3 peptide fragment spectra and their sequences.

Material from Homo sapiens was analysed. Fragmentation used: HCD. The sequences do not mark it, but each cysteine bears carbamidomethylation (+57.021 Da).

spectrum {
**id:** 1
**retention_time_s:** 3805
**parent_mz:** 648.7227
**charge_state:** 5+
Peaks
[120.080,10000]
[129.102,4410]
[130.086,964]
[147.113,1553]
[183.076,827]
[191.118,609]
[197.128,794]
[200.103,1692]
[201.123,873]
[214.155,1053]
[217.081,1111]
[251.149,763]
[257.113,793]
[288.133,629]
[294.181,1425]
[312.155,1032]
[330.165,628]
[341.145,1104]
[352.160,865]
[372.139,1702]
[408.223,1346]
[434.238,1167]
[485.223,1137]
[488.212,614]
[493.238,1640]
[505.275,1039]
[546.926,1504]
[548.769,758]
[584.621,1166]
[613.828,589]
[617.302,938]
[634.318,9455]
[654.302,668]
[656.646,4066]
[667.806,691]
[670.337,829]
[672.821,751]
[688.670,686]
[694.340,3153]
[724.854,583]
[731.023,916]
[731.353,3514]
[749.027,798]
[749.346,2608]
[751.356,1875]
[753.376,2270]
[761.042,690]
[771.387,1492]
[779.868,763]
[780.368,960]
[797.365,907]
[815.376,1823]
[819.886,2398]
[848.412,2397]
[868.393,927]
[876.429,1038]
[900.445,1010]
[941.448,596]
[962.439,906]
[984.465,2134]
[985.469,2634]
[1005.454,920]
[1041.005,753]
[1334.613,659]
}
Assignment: [+43.0058]-MDNLKPAFAKLSELHCDKLHVDPENFK
Est. probability: 0.99
Also possible: none close
Fragment annotation: 147.113 y1, 294.181 y2, 408.223 y3, 634.318 y5, 749.346 y6, 848.412 y7, 985.469 y8, 493.238 y8(2+), 613.828 y10(2+), 751.356 y12(2+), 819.886 y13(2+), 546.926 y13(3+), 876.429 y14(2+), 584.621 y14(3+), 984.465 y16(2+), 656.646 y16(3+), 1041.005 y17(2+), 694.340 y17(3+), 129.102 y1-18, 130.086 y1-17, 941.448 b16-17(2+), 201.123 internal-LS, 217.081 internal-SE, 251.149 internal-LH, 312.155 internal-VDP, 330.165 internal-LSE, 341.145 internal-PEN, 352.160 internal-HVD, 488.212 internal-PENF, 120.080 imm. F

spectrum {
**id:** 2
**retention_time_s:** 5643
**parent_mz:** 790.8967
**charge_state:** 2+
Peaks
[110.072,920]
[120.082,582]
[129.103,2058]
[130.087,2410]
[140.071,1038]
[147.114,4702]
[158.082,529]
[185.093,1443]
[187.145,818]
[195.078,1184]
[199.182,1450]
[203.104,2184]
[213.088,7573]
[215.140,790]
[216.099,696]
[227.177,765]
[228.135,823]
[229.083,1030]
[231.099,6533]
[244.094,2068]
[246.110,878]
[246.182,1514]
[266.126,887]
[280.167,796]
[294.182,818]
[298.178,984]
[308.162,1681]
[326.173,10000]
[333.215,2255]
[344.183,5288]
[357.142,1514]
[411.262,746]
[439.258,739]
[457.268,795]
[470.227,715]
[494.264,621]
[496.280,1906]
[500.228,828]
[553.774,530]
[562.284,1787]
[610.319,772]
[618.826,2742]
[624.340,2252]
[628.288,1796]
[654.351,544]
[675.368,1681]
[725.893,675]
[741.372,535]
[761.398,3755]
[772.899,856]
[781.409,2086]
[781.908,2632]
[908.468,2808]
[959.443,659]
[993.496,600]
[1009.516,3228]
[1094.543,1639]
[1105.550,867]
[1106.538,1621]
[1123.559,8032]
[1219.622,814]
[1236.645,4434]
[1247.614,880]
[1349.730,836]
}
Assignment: ETIINTFHQYSVK with an M+1 precursor
Est. probability: 0.90
Also possible: none close
Fragment annotation: 147.114 y1, 246.182 y2, 333.215 y3, 496.280 y4, 624.340 y5, 761.398 y6, 908.468 y7, 1009.516 y8, 1123.559 y9, 562.284 y9(2+), 1236.645 y10, 618.826 y10(2+), 1349.730 y11, 675.368 y11(2+), 725.893 y12(2+), 231.099 b2, 344.183 b3, 457.268 b4, 1247.614 b10, 129.103 y1-18, 130.087 y1-17, 1105.550 y9-18, 1106.538 y9-17, 553.774 y9-17(2+), 1219.622 y10-17, 610.319 y10-17(2+), 213.088 b2-18, 326.173 b3-18, 439.258 b4-18, 654.351 b6-18, 203.104 a2, 781.409 p-18(2+), 781.908 p-17(2+), 187.145 internal-TI-28, 199.182 internal-II-28, 215.140 internal-TI, 216.099 internal-NT, 227.177 internal-II, 228.135 internal-IN, 266.126 internal-HQ, 500.228 internal-NTFH, 110.072 imm. H, 120.082 imm. F

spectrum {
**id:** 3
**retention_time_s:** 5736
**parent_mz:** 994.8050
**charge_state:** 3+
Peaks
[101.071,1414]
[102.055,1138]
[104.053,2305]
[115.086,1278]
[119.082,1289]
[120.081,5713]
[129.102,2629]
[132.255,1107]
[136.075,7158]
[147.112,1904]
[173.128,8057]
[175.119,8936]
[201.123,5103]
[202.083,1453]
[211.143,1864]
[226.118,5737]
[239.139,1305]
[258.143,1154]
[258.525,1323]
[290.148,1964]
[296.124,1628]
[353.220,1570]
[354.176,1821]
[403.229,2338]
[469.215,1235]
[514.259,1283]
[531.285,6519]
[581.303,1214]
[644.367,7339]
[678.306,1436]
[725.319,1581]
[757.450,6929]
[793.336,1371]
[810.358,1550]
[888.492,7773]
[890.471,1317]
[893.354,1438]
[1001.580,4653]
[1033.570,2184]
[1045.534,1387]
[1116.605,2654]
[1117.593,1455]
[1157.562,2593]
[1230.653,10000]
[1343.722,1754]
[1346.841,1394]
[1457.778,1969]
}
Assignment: SISSMSENGYDPQQNLNDLMLLQLDR with an M+1 precursor
Est. probability: 0.85
Also possible: another sequence or form (0.15)
Fragment annotation: 175.119 y1, 290.148 y2, 403.229 y3, 531.285 y4, 644.367 y5, 757.450 y6, 888.492 y7, 1001.580 y8, 1116.605 y9, 1230.653 y10, 1343.722 y11, 1457.778 y12, 201.123 b2, 893.354 b9, 514.259 y4-17, 173.128 a2, 226.118 internal-PQ, 354.176 internal-PQQ, 581.303 internal-PQQNL, 101.071 imm. Q, 102.055 imm. E, 104.053 imm. M, 136.075 imm. Y